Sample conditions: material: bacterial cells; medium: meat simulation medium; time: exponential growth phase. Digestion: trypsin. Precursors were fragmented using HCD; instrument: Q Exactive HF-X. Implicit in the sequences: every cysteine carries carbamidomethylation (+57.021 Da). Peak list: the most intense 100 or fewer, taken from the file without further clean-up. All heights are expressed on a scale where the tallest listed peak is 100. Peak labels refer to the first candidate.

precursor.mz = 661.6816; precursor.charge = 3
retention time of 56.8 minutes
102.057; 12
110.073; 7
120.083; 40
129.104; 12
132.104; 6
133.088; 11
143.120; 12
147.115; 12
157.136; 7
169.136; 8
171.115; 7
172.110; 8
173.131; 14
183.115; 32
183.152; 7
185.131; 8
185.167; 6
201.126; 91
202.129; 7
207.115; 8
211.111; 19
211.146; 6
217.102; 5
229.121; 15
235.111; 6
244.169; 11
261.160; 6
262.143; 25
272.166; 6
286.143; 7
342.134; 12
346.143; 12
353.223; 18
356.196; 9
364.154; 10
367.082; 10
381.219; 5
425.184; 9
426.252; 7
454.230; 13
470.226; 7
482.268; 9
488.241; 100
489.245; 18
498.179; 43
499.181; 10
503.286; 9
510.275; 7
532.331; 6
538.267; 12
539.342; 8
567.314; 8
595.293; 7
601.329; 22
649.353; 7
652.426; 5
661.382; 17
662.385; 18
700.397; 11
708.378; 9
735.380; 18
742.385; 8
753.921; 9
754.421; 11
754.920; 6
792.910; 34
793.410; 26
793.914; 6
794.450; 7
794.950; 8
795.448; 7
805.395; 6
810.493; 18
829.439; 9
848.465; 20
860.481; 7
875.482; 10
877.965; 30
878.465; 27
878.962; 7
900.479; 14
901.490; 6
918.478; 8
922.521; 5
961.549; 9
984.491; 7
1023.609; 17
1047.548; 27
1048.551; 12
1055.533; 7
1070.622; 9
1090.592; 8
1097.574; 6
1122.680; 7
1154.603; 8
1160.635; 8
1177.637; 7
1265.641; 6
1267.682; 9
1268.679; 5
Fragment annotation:
y1	147.115
y2	262.143
y4	488.241
y5	601.329
y6	700.397
y7	829.439
y8	900.479
y9	1047.548
y10	1160.635
y11(2+)	649.353
y13(2+)	742.385
y14(2+)	792.910
y16(2+)	877.965
b2	229.121
b3	286.143
b11	1154.603
y1-H2O	129.104
y4-H2O	470.226
b2-H2O	211.111
b4-H2O	381.219
b5-H2O	482.268
b8-H2O	805.395
b9-H2O	918.478
b12-H2O	1265.641
a1	102.057
a2	201.126
internal GL-CO	143.120
internal GL	171.115
internal LP-CO	183.152
internal LP	211.146
internal GLT	272.166
internal PED	342.134
internal TADH	425.184
Imm-H	110.073
Imm-F	120.083
a2 13C	202.129
y4 13C	489.245
y14(2+) 13C	793.410
y14(2+) 13C2	793.914
y16(2+) 13C	878.465
y16(2+) 13C2	878.962
y8 13C	901.490
y9 13C	1048.551
ID: EVGLTADHIFAEVLPEDK
P(correct): 99%
Elemental formula: C89H139N21O30 | Theoretical neutral mass: 1981.9997 Da | Error: +11.7 ppm | Share of listed intensity explained: 55% | Bond coverage: 14 of 17 | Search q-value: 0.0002 | Observed mass: 1982.023 Da